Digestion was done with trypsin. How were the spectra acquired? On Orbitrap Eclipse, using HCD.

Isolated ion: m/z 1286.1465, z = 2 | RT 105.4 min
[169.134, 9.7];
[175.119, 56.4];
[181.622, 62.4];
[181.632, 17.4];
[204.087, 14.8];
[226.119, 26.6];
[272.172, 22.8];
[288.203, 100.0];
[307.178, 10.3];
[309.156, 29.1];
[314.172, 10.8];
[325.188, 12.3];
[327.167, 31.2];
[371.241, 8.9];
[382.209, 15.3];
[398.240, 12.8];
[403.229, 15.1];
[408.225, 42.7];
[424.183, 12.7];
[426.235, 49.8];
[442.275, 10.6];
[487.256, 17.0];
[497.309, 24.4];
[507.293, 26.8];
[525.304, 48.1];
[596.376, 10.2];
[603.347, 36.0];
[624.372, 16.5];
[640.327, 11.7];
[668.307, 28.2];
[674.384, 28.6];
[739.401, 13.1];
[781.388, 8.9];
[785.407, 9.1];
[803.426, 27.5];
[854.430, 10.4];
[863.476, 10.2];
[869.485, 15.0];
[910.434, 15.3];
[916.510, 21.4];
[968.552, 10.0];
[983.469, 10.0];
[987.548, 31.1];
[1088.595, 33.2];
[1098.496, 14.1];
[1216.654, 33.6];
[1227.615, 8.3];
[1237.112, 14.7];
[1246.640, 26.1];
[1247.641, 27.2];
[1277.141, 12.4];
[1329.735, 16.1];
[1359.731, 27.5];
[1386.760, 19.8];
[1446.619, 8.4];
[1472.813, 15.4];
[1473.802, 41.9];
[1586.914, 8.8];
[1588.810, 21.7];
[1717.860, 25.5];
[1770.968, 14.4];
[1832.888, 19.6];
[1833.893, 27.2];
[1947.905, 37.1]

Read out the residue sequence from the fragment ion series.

Since the precursor at m/z 1286.1465 has charge 2+, its neutral mass is 2570.278 Da.

The y ions, taken from the C-terminus, build up from water plus a proton (19.018):
y1 175.119: +156.101 = R
y2 288.203: +113.084 = L/I
y3 403.229: +115.026 = D
y5 603.347: +200.118 = a gap consistent with L/I + S, or T + V
y6 674.384: +71.037 = A
y7 803.426: +129.042 = E
y8 916.510: +113.084 = L/I
y9 987.548: +71.038 = A
y10 1088.595: +101.047 = T
y11 1216.654: +128.059 = Q
y12 1329.735: +113.081 = L/I
y13 1386.760: +57.025 = G
y14 1473.802: +87.042 = S
y15 1588.810: +115.008 = D
y16 1717.860: +129.050 = E
y17 1832.888: +115.028 = D
y18 1947.905: +115.017 = D
What remains between the final y ion and the whole peptide (MH+)? 623.38 = residues not identified by this step

Series: b; read from: N-terminus; start: a proton (1.007):
b(n) 325.188: +324.181 = residues not identified by this step
b(n) 426.235: +101.047 = T
b(n) 525.304: +99.069 = V
b(n) 624.372: +99.068 = V
b(n) 739.401: +115.029 = D
b(n) 854.430: +115.029 = D
b(n) 983.469: +129.039 = E
b(n) 1098.496: +115.027 = D

That gives <gap 324.181>TVVDDEDSGLQTALEA<gap 200.118>DLR; these steps do not settle the rest. I and L are not distinguished.

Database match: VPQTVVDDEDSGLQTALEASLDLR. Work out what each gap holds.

- VPQ: calculated 324.180, observed 324.181
- SL: calculated 200.116, observed 200.118
Whole peptide: calculated 2570.271 Da, measured 2570.278.

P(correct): 99%
Annotated peaks: a2 169.134; y1 175.119; int PQ 226.119; y2 288.203; b3-H2O 307.178; int PQT-H2O 309.156; int VVD 314.172; b3 325.188; int PQT 327.167; a4 398.240; y3 403.229; b4-H2O 408.225; b4 426.235; a5 497.309; b5-H2O 507.293; b5 525.304; a6 596.376; y5 603.347; b6 624.372; int PQTVVD 640.327; y6 674.384; b7 739.401; y7 803.426; b8 854.430; y8 916.510; b9 983.469; y9 987.548; y10 1088.595; b10 1098.496; y11 1216.654; y23-H2O^2 1227.615; precursor-H2O^2 1277.141; y12 1329.735; y13 1386.760; y14 1473.802; y15 1588.810; y16 1717.860; y17 1832.888; y17 isotope 1833.893; y18 1947.905